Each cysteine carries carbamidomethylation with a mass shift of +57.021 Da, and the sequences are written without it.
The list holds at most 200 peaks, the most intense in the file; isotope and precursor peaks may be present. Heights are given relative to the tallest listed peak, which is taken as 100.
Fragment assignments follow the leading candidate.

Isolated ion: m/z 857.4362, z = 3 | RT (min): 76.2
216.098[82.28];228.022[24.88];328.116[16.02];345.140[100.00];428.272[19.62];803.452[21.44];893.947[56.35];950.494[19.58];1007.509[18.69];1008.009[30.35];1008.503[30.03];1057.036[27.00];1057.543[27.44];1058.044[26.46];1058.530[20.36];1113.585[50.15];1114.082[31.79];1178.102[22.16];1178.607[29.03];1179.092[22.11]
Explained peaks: [(345.140, "b3"), (216.098, "b2"), (1113.585, "y18++"), (1114.082, "y18++ isotope"), (1008.009, "y16++ isotope"), (1008.503, "y16++ 2nd isotope"), (1178.607, "y19++ isotope"), (1057.543, "y17++ isotope"), (1057.036, "y17++"), (1058.044, "y17++ 2nd isotope"), (1178.102, "y19++"), (803.452, "y6"), (428.272, "y3"), (1007.509, "y16++"), (328.116, "b3-NH3")]
Best hit: SQEIVDLWNEILPDDFIDRPR - 0.90
Elemental formula: C115H176N30O37 | Backbone bonds with an ion: 6 of 20 | Organism: Caulobacter vibrioides | Neutral mass: 2569.287 Da | Order taken from the database: S1-Q2, D6-D15, F16-D18, R19-R21

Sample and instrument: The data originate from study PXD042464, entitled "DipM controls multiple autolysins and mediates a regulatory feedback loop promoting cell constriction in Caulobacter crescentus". Material from Caulobacter vibrioides was analysed. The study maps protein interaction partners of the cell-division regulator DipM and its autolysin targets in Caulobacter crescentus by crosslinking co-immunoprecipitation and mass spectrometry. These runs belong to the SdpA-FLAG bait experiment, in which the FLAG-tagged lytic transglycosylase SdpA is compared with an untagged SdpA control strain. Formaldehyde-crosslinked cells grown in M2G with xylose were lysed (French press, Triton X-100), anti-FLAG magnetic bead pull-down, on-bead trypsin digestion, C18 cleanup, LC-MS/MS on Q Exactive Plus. Experimental condition: strain: NA1000 derivative; material: cells; extract: anti-FLAG co-immunoprecipitation after formaldehyde crosslinking. Enzymatic digestion was performed using trypsin. The measurements used Q Exactive Plus as the mass spectrometer and HCD for fragmentation.